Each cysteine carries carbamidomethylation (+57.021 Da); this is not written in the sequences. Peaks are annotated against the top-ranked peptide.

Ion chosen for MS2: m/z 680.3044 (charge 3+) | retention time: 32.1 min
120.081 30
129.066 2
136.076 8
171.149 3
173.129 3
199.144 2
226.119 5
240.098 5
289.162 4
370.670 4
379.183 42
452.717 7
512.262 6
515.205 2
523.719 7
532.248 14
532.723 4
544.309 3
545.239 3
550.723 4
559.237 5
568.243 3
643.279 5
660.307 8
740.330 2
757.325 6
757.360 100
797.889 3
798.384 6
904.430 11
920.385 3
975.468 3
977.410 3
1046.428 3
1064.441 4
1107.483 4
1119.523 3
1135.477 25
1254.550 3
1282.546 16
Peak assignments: y2 +NR = 289.162, y5 +GGE = 532.248, y6 +Q = 660.307, y7 +P = 757.360, y7^2 = 379.183, y8 +F = 904.430, y8^2 = 452.717, y9 +A = 975.468, y11 +GS = 1119.523, b5 = 643.279, b6 +N = 757.325, b7 +Y = 920.385, b8 +G = 977.410, b9 +S = 1064.441, b9^2 = 532.723, b10 +A = 1135.477, b10^2 = 568.243, b11 +F = 1282.546, y7-17 = 740.330, y7-17^2 = 370.670, b9-18 = 1046.428, b9-18^2 = 523.719, b10-18^2 = 559.237, a10 = 1107.483, a11 = 1254.550, int. PQ = 226.119, imm F = 120.081, imm Y = 136.076
Peptide: DNRQENYGSAFPQGGENR (confident)
PTMs: none
Elemental formula: C83H123N29O32
Cleavages seen: 10 of 17
Species: Homo sapiens
Observed mass: 2037.891 Da
Residues whose order the peaks leave open: D1-E5, G14-E16, N17-R18

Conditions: Species: Homo sapiens. The sample: strain: U2OS; material: cells; method: Q Exactive HF; fraction: F1. The digest was prepared with trypsin. For these spectra the fragmentation method was HCD.